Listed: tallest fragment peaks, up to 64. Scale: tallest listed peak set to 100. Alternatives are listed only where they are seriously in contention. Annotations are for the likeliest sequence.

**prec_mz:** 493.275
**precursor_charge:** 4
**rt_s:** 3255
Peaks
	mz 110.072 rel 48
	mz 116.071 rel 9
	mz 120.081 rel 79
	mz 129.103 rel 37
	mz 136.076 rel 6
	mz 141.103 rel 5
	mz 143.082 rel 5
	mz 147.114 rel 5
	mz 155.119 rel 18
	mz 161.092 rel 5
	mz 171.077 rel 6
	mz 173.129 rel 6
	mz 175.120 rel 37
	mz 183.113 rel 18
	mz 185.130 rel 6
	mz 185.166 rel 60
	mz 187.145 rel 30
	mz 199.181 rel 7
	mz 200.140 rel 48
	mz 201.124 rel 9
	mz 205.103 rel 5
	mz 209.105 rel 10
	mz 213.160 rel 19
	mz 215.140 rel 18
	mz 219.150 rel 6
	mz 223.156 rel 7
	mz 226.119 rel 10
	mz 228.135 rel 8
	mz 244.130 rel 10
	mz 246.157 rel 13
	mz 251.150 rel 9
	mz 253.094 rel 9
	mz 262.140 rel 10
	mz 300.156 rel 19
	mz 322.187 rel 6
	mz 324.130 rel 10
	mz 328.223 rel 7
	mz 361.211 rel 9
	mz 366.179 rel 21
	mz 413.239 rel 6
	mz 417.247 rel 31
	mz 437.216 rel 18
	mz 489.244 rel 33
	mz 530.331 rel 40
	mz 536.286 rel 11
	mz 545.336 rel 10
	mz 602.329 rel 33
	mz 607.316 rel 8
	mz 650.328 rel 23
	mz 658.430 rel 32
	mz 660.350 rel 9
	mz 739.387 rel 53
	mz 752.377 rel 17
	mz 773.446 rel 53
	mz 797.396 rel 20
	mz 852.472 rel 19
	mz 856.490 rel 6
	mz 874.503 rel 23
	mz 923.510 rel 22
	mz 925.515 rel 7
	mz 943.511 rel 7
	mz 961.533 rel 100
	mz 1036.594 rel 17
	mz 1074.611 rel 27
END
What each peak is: y1 +R (175.120), y3 +LE (417.247), y4 +I (530.331), y5 +K (658.430), y7 +TD (874.503), y8 +S (961.533), y9 +I (1074.611), b3 +IDH (366.179), b4 +A (437.216), b5 +V (536.286), b6 +N (650.328), b7 +F (797.396), y7-H2O (856.490), a2 (201.124), int VI-CO (185.166), int HA (209.105), int VI (213.160), int DK (244.130), int DH (253.094), int DHA (324.130), Imm-H (110.072), Imm-F (120.081)
Putative peptide: IDHAVNFVISTDKILER
Confidence: confident
Not ruled out: none
Mods: none
Chemical formula: C88H144N24O27
Intensity explained: 50%
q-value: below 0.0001
Stretches of unproven order: I1-H3, T11-D12, L15-E16
Apparently also in the isolation window: NLTIIALHIGGEAR/3 at m/z 493.29, with b2 (228.135), y2 (246.157), y5 (489.244), y6 (602.329), y7 (739.387), y8 (852.472), y9 (923.510), y10 (1036.594)

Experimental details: Recorded for this sample: material: cell pellet. Proteolytic enzyme: trypsin. Spectra were acquired on Q Exactive.